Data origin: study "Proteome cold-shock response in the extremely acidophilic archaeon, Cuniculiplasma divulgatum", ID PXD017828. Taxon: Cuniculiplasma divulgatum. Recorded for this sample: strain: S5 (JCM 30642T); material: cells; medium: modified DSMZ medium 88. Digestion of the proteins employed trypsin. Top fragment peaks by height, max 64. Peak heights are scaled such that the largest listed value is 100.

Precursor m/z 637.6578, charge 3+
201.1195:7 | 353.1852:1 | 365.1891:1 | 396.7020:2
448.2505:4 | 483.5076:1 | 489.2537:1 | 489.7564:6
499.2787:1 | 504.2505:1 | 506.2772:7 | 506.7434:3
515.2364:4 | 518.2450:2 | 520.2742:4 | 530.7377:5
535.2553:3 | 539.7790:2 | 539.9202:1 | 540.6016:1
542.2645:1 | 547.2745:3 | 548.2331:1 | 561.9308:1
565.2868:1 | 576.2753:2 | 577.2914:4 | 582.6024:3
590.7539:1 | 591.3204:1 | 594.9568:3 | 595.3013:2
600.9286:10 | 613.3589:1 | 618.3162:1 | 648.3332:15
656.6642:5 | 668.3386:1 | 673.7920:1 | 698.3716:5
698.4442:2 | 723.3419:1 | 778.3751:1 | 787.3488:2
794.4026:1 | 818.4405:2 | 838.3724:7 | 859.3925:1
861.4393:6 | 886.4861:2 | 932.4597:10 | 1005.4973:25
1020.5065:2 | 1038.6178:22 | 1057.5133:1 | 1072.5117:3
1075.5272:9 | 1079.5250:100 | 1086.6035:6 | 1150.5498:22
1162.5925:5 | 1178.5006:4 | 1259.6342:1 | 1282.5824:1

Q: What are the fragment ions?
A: 448.2505 -> y4; 577.2914 -> y5 +E; 648.3332 -> y6 +A; 818.4405 -> y8 +GI; 1020.5065 -> y10 +SD; 778.3751 -> y15^2; 594.9568 -> y18^3 +GLG; 353.1852 -> b7^2; 396.7020 -> b8^2 +S; 489.7564 -> b10^2 +VS; 547.2745 -> b11^2 +D; 1150.5498 -> b12 +G; 1075.5272 -> b11-H2O; 723.3419 -> b15-H2O^2

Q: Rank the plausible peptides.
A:
- KGLGHPDSVSDGIAESVSR	firm